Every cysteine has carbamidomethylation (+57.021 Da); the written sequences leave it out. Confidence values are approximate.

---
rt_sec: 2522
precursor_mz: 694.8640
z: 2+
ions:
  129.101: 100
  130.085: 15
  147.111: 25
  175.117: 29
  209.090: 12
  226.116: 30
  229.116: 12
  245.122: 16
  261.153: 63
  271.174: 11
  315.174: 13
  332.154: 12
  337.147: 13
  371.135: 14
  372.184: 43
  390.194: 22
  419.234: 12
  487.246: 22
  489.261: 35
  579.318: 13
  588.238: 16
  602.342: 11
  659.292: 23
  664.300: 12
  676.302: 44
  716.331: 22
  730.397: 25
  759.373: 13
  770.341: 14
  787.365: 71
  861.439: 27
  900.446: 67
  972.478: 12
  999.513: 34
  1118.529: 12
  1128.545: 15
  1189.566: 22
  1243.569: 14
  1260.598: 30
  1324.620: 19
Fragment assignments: [(147.111, "y1+"), (261.153, "y2+"), (390.194, "y3+"), (489.261, "y4+"), (602.342, "y5+"), (730.397, "y7+"), (861.439, "y8+"), (1118.529, "y10+"), (1189.566, "y11+"), (1260.598, "y12+"), (271.174, "b3+"), (716.331, "b7+"), (787.365, "b8+"), (900.446, "b9+"), (999.513, "b10+"), (1128.545, "b11+"), (129.101, "y1-H2O+"), (130.085, "y1-NH3+"), (372.184, "y3-H2O+"), (972.478, "y9-NH3+"), (1243.569, "y12-NH3+"), (770.341, "b8-NH3+"), (759.373, "a8+"), (229.116, "int(VE)")]
Peptide matches:
#1 KAAEQMGAIVENK (confidence 0.99)
Modified residues: none
Molecular formula: C58H101N17O20S
Calculated mass: 1387.7129 Da
Share of listed intensity explained: 70%
Backbone bonds with an ion: 11 of 12
Protein match: DJ-1/PfpI domain-containing protein (g.25156, A0A1B6FG62)
Precursor neutral mass: 1387.713 Da
Order not shown by the fragments: E4-Q5

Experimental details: Sample conditions: organism: Cuerna striata; material: spermatostyles (pooled from several males); extract: SDS-PAGE gel slice, in-gel tryptic digest; fraction: gel slice 4. The digestion used trypsin. Instrument of acquisition: Orbitrap Fusion Lumos.